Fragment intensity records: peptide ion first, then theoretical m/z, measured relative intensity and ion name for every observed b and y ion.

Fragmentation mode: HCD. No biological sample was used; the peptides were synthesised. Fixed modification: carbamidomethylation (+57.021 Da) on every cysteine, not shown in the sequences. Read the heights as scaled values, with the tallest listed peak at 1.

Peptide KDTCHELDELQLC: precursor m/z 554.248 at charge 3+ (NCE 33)
179.048 : 1.000 "y(1)" | 244.129 : 0.020 "b(2)" |
292.133 : 0.240 "y(2)" | 386.158 : 0.020 "b(6)++" |
420.191 : 0.010 "y(3)" | 442.700 : 0.020 "b(7)++" |
500.214 : 0.130 "b(8)++" | 564.735 : 0.320 "b(9)++" |
621.277 : 0.180 "b(10)++" | 642.266 : 0.020 "b(5)" |
685.306 : 0.100 "b(11)++" | 741.848 : 0.010 "b(12)++" |
771.309 : 0.020 "b(6)" | 884.393 : 0.020 "b(7)" |
999.420 : 0.020 "b(8)" | 1128.463 : 0.040 "b(9)" |
1241.547 : 0.030 "b(10)"

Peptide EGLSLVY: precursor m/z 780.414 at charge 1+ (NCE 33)
182.081 : 0.125 "y(1)" | 187.071 : 0.550 "b(2)" |
281.150 : 0.400 "y(2)" | 300.155 : 0.500 "b(3)" |
387.187 : 1.000 "b(4)" | 500.271 : 0.625 "b(5)" |
599.340 : 0.150 "b(6)"

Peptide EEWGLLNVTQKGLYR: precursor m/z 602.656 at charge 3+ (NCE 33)
175.119 : 0.120 "y(1)" | 259.092 : 0.260 "b(2)" |
318.695 : 0.030 "y(5)++" | 338.182 : 0.090 "y(2)" |
382.724 : 0.020 "y(6)++" | 433.248 : 0.140 "y(7)++" |
451.266 : 0.050 "y(3)" | 482.782 : 0.130 "y(8)++" |
502.193 : 0.030 "b(4)" | 508.288 : 0.460 "y(4)" |
539.804 : 0.450 "y(9)++" | 596.346 : 0.910 "y(10)++" |
636.383 : 0.250 "y(5)" | 652.888 : 0.250 "y(11)++" |
681.399 : 1.000 "y(12)++" | 764.441 : 0.220 "y(6)" |
774.438 : 0.340 "y(13)++" | 838.960 : 0.020 "y(14)++" |
865.489 : 0.650 "y(7)" | 964.557 : 0.220 "y(8)" |
1078.600 : 0.290 "y(9)" | 1191.684 : 0.090 "y(10)" |
1361.790 : 0.020 "y(12)"

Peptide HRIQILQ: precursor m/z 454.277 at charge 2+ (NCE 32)
147.076 : 0.750 "y(1)" | 260.160 : 0.220 "y(2)" |
268.159 : 1.000 "b(4)++" | 294.167 : 0.140 "b(2)" |
324.701 : 0.610 "b(5)++" | 381.243 : 0.120 "b(6)++" |
407.251 : 0.060 "b(3)" | 535.310 : 0.830 "b(4)" |
648.394 : 1.000 "b(5)" | 761.478 : 0.410 "b(6)" |
770.488 : 0.060 "y(6)"

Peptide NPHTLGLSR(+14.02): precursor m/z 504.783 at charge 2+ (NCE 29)
189.135 : 0.030 "y(1)" | 212.103 : 0.020 "b(2)" |
276.167 : 0.010 "y(2)" | 349.162 : 0.030 "b(3)" |
399.235 : 1.000 "y(7)++" | 446.272 : 0.100 "y(4)" |
447.761 : 0.130 "y(8)++" | 559.356 : 0.230 "y(5)" |
660.404 : 0.400 "y(6)" | 797.463 : 0.130 "y(7)"

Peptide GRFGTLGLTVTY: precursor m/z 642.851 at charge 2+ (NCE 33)
182.081 : 0.500 "y(1)" | 214.130 : 0.040 "b(2)" |
283.129 : 1.000 "y(2)" | 345.190 : 0.020 "b(7)++" |
382.197 : 0.020 "y(3)" | 401.732 : 0.050 "b(8)++" |
418.220 : 0.010 "b(4)" | 452.256 : 0.160 "b(9)++" |
501.790 : 0.020 "b(10)++" | 519.267 : 0.060 "b(5)" |
552.314 : 0.150 "b(11)++" | 614.340 : 0.010 "y(11)++" |
632.352 : 0.190 "b(6)" | 689.373 : 0.320 "b(7)" |
802.457 : 0.480 "b(8)" | 903.505 : 0.740 "b(9)" |
1002.573 : 0.660 "b(10)" | 1103.621 : 0.150 "b(11)"

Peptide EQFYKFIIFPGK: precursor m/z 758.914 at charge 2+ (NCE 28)
147.113 : 0.070 "y(1)" | 204.134 : 0.080 "y(2)" |
258.108 : 0.170 "b(2)" | 301.187 : 1.000 "y(3)" |
405.177 : 0.090 "b(3)" | 448.255 : 0.260 "y(4)" |
561.340 : 0.050 "y(5)" | 568.240 : 0.020 "b(4)" |
630.363 : 0.070 "y(10)++" | 674.424 : 0.040 "y(6)" |
694.392 : 0.030 "y(11)++" | 821.492 : 0.080 "y(7)" |
843.404 : 0.030 "b(6)" | 949.587 : 0.060 "y(8)" |
956.488 : 0.040 "b(7)" | 1069.572 : 0.050 "b(8)" |
1112.650 : 0.050 "y(9)" | 1216.640 : 0.080 "b(9)" |
1259.719 : 0.060 "y(10)"

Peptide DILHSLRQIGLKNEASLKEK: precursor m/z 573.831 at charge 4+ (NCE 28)
147.113 : 0.200 "y(1)" | 229.118 : 0.300 "b(2)" |
459.748 : 0.100 "y(8)++" | 539.974 : 0.200 "b(14)+++" |
563.653 : 0.100 "b(15)+++" | 567.325 : 0.200 "b(10)++" |
604.366 : 0.200 "y(5)" | 605.355 : 0.400 "y(16)+++" |
651.041 : 0.700 "y(17)+++" | 675.404 : 0.100 "y(6)" |
688.736 : 1.000 "y(18)+++" | 716.071 : 0.100 "b(19)+++" |
1046.584 : 0.100 "y(9)"

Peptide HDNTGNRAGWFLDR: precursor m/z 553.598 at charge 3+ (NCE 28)
175.119 : 0.250 "y(1)" | 253.093 : 0.281 "b(2)" |
398.178 : 0.062 "b(7)++" | 550.298 : 0.062 "y(4)" |
555.247 : 0.031 "b(10)++" | 596.305 : 0.094 "y(10)++" |
628.781 : 0.062 "b(11)++" | 646.828 : 0.125 "y(11)++" |
685.323 : 0.031 "b(12)++" | 703.850 : 0.688 "y(12)++" |
742.837 : 0.250 "b(13)++" | 761.363 : 1.000 "y(13)++" |
864.436 : 0.031 "y(7)"

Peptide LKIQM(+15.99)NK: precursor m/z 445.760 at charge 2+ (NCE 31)
147.113 : 0.150 "y(1)" | 242.186 : 0.310 "b(2)" |
261.156 : 0.090 "y(2)" | 355.270 : 0.110 "b(3)" |
389.218 : 0.590 "y(6)++" | 408.191 : 0.240 "y(3)" |
536.250 : 0.220 "y(4)" | 649.334 : 1.000 "y(5)" |
744.407 : 0.020 "b(6)" | 777.429 : 0.110 "y(6)"

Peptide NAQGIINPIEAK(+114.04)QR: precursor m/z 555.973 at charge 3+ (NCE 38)
175.119 : 0.190 "y(1)" | 186.087 : 0.170 "b(2)" |
303.178 : 0.060 "y(2)" | 314.146 : 0.080 "b(3)" |
371.167 : 0.110 "b(4)" | 478.270 : 0.140 "y(7)++" |
484.251 : 0.080 "b(5)" | 545.315 : 0.060 "y(3)" |
597.336 : 0.050 "b(6)" | 616.353 : 0.310 "y(4)" |
711.378 : 0.100 "b(7)" | 745.395 : 1.000 "y(5)" |
746.399 : 0.310 "b(13)++" | 858.479 : 0.170 "y(6)" |
955.532 : 0.540 "y(7)" | 1069.575 : 0.180 "y(8)" |
1182.659 : 0.060 "y(9)"